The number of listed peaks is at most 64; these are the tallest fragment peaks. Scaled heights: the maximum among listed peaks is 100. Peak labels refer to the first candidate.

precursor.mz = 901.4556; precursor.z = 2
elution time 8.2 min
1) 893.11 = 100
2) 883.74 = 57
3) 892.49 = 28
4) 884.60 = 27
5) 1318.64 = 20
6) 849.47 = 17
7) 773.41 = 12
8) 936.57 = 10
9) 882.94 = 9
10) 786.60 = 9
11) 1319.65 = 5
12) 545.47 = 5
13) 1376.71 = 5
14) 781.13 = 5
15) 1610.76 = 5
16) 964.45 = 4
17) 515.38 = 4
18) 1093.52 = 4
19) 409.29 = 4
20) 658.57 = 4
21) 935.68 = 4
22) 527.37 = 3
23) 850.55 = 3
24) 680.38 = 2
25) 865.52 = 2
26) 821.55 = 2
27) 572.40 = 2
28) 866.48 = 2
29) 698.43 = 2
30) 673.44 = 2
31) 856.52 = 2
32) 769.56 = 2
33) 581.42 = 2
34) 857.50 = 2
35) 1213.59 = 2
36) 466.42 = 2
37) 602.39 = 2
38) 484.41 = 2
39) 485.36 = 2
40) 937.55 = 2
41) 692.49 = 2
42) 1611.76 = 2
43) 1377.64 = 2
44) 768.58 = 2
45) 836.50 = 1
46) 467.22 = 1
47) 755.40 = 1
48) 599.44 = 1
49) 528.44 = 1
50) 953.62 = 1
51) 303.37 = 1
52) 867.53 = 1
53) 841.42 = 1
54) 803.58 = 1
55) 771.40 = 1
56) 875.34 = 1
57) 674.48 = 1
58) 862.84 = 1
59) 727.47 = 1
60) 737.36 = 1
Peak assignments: 409.29 (y3+), 572.40 (y4+), 849.47 (y6+), 964.45 (y7+), 1093.52 (y8+), 1318.64 (y10+), 781.13 (y13++), 821.55 (b8-NH3+), 935.68 (b9-H2O+), 936.57 (b9-NH3+), 1376.71 (b12-NH3+), 1610.76 (b14-NH3+), 892.49 (parent-H2O++), 850.55 (y6+ iso1), 937.55 (b9-NH3+ iso1), 1319.65 (y10+ iso1), 1377.64 (b12-NH3+ iso1), 1611.76 (b14-NH3+ iso1)
Possible identities:
* QIGGKPKEDYNYPHR (near certain, 99%)
Molecular formula: C80H120N24O24 | Precursor error: +3.3 ppm | Share of listed intensity explained: 31% | Backbone bonds with an ion: 7 of 14 | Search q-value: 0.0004 | Neutral mass: 1800.897 Da

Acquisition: Taxon: Magallana gigas. Sample details: material: gill mitochondria. Peptides were generated by digestion with trypsin. Precursors were fragmented using CID. Fragments were measured at unit resolution, so match them within 0.5 m/z.